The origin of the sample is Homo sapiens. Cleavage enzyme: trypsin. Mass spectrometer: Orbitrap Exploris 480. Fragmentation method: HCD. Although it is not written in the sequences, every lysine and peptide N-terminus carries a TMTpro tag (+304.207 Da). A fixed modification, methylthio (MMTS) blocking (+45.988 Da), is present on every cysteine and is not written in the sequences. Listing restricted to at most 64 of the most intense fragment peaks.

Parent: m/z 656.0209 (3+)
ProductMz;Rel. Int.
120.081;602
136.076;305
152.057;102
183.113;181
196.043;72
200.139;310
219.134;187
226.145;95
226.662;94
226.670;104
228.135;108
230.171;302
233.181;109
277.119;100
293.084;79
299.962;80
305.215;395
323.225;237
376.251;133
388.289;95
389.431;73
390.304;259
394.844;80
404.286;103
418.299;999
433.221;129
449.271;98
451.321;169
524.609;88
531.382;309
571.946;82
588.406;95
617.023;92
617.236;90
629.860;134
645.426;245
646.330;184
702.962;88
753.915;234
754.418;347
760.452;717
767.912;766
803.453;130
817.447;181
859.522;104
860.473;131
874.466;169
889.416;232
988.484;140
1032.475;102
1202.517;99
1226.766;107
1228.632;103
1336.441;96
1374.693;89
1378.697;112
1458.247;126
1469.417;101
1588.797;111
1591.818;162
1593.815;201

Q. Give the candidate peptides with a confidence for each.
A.
  ILNDVQDRFEVNIS (prob. 99%)

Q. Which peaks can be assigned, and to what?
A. 120.081: immonium F; 200.139: internal-LN-28; 219.134: y2; 228.135: internal-LN; 277.119: internal-FE; 305.215: cleaved tag; 390.304: a1; 418.299: b1; 433.221: internal-RFE; 531.382: b2; 629.860: b8^2; 645.426: b3; 760.452: b4; 767.912: b10^2; 817.447: b11^2; 859.522: b5; 874.466: b12^2

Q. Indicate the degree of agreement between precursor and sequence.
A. Theoretical m/z = 656.0237, thus error = -4.2 ppm.

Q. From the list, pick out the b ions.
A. b1, b2, b3, b4, b5, b8, b10, b11 and b12.